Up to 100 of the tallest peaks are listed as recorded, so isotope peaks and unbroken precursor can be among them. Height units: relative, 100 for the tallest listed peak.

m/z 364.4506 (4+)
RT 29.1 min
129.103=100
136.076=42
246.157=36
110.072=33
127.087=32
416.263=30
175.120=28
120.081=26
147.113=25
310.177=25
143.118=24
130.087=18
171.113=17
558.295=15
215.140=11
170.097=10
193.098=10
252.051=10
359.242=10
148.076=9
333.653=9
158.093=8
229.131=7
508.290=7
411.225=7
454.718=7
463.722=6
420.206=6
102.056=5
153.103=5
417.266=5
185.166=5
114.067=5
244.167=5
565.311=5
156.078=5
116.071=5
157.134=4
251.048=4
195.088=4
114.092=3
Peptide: LEHSRDTSLGLAR
ID confidence: 99%
Mods: none
Molecular formula: C60H103N21O21
Precursor mass error: +6.6 ppm
Share of listed intensity explained: 31%
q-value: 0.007
Source protein: Complement C3 (C3, F7BTW7)
Protein positions: 735-747
Species: Equus caballus
Measured neutral mass: 1453.773 Da
Matched peaks:
102.056  immonium E
110.072  immonium H
158.093  y1-NH3
175.120  y1
215.140  a2
229.131  y2-NH3
246.157  y2
359.242  y3
416.263  y4
417.266  y4 isotope
420.206  b7++
454.718  b8-H2O++
463.722  b8++

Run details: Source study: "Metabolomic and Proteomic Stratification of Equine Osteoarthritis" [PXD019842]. Sample species: Equus caballus. Experimental condition: material: synovial fluid; extract: ProteoMiner depleted. Digestion enzyme: trypsin. Data were collected on Q Exactive.